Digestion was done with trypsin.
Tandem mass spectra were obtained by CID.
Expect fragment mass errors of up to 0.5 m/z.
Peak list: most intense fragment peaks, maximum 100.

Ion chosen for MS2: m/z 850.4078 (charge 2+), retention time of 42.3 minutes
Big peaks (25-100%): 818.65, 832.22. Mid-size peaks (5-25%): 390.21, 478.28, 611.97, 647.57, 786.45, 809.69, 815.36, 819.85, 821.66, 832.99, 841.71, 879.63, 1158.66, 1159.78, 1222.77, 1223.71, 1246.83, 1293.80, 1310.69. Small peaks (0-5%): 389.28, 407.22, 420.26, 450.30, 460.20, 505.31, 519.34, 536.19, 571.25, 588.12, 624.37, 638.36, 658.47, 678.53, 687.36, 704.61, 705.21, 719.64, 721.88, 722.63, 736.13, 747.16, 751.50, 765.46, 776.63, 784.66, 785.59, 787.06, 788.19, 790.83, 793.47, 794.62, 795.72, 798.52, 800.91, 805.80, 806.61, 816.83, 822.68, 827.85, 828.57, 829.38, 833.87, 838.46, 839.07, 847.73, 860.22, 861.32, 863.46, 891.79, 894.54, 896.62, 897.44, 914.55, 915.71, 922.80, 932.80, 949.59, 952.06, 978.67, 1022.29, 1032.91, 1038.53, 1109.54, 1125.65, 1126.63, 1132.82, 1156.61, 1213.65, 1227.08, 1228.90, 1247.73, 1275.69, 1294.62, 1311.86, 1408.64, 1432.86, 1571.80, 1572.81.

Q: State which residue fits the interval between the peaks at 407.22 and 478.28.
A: The distance between the peaks is 71.06, which fits the residue mass of alanine (A), 71.04.

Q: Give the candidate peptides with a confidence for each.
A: KYDAPFVQM[+15.9949]VDASGR [0.99]

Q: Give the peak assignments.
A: 1222.77: y11; 1223.71: y11 iso1; 647.57: y12^2+; 390.21: y4 or b3-NH3; 1310.69: b11; 879.63: y8; 478.28: b4; 821.66: b7; 751.50: y7; 978.67: y9; 505.31: y5; 722.63: b6; 822.68: b7 iso1; 704.61: b6-H2O; 407.22: b3; 1571.80: y14; 389.28: b3-H2O; 1311.86: b11 iso1; 949.59: b8

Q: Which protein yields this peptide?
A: Isoleucine--tRNA ligase (ileS, A0A1M6B3W7, Butyrivibrio fibrisolvens), residues 350 to 364.

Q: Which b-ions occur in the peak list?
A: b3, b4, b6, b7, b8 and b11.

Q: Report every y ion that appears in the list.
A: y5, y7, y8, y9, y11, y12 and y14.

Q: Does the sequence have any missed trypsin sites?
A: 1; cleavage was missed after K1.